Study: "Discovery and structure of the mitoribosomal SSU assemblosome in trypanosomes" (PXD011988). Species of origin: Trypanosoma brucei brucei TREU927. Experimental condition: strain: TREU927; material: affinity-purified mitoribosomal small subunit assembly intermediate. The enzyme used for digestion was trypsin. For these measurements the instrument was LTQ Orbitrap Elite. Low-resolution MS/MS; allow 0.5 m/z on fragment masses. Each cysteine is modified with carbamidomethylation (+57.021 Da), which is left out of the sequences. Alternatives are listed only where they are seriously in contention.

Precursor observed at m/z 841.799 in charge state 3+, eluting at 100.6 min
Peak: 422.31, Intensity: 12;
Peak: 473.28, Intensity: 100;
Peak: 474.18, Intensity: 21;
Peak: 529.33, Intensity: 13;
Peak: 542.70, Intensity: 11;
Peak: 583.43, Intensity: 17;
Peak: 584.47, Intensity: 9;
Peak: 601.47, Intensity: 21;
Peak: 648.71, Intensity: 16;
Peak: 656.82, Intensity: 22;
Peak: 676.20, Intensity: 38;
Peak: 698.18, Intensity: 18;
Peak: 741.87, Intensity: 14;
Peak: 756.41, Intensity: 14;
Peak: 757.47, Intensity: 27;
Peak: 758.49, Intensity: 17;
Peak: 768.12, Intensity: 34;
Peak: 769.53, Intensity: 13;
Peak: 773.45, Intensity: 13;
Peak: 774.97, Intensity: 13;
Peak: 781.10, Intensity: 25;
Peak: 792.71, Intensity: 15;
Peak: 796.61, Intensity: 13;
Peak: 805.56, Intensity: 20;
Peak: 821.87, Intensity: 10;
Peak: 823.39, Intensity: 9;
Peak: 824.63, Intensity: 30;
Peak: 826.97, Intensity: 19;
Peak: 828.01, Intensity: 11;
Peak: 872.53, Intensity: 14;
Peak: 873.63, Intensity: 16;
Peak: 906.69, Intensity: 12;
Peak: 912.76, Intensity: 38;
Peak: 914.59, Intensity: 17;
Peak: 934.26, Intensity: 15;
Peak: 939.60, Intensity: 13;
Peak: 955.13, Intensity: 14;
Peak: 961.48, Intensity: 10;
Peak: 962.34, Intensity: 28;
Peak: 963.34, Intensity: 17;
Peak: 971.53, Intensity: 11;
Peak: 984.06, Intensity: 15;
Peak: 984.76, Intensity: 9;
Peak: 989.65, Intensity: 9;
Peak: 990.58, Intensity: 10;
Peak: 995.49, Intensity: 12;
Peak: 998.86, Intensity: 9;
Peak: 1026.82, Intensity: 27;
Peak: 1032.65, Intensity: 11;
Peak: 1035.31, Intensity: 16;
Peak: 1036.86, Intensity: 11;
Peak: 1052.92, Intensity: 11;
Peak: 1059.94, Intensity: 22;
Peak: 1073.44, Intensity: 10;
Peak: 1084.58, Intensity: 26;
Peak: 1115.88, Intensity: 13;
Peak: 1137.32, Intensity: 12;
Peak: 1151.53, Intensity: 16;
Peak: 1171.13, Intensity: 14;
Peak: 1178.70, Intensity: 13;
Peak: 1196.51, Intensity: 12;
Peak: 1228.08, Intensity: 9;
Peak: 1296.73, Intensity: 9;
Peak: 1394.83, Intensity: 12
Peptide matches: {"EVGATANDLIVLVVSAVDGVQPQTK": "90%"}
PTMs: none | Chemical formula: C110H187N29O38 | Calculated monoisotopic mass: 2522.3592 Da | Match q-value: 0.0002 | Precursor neutral mass: 2522.375 Da | Order not shown by the fragments: E1-A4, T5-A6, N7-I10, V11-V13, S15-A16, P22-K25
Peak identities: y(4) 473.28 | y(5) 601.47 | y(7) 757.47 | y(8) 872.53 | y(9) 971.53 | y(21)++ 1084.58 | b(6) 529.33 | b(10) 984.76 | b(13)++ 648.71 | b(14) 1394.83 | b(14)++ 698.18 | b(19)++ 912.76 | b(20)++ 962.34 | y(5)-H2O 583.43 | b(16)-H2O++ 768.12 | y(16)++ or b(17)++ 826.97 | y(4) M+1 474.18 | y(5)-H2O M+1 584.47